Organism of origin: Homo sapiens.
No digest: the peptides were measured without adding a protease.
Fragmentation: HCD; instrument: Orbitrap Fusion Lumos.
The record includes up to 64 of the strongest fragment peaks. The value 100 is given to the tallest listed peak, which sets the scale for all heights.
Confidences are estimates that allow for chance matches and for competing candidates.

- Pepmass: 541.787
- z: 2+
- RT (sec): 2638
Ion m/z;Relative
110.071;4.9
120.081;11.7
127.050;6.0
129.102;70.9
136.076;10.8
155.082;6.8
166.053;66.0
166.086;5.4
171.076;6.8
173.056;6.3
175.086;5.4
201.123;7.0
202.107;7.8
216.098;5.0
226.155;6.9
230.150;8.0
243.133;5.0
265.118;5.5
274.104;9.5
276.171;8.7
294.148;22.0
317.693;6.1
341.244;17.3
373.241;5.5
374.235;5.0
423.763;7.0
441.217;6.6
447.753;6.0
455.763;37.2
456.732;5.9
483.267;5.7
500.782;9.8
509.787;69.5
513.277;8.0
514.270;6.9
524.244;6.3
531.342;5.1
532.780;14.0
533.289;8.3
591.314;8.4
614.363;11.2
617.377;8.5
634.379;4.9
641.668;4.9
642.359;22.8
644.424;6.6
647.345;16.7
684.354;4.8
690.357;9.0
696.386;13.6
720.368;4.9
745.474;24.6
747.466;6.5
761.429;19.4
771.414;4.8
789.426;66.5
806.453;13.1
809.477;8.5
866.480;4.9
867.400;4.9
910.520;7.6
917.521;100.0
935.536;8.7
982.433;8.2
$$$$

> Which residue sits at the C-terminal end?
M = methionine.

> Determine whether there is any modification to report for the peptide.
Yes, this peptide has oxidation on M9.

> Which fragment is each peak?
120.081 -> immonium F, 166.053 -> y1, 173.056 -> b2, 230.150 -> y2-CH4SO, 274.104 -> b3, 276.171 -> internal FK, 294.148 -> y2, 423.763 -> y7-CH4SO^2, 441.217 -> y3, 455.763 -> y7^2, 509.787 -> p-CH4SO^2, 513.277 -> y8^2, 531.342 -> internal RVFK, 532.780 -> p-H2O^2, 614.363 -> a6, 642.359 -> b6, 696.386 -> y5, 745.474 -> y6-CH4SO, 761.429 -> a7, 771.414 -> b7-H2O, 789.426 -> b7, 809.477 -> y6, 910.520 -> y7, 917.521 -> b8

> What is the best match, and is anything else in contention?
GDTLRVFKM(+15.99)
Confidence: 99%
Alternatives: none

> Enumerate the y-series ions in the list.
y1, y2, y3, y5, y6, y7 and y8.

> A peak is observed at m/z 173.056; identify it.
The ion b2 accounts for m/z 173.056: the first 2 residues (GD), charge 1+.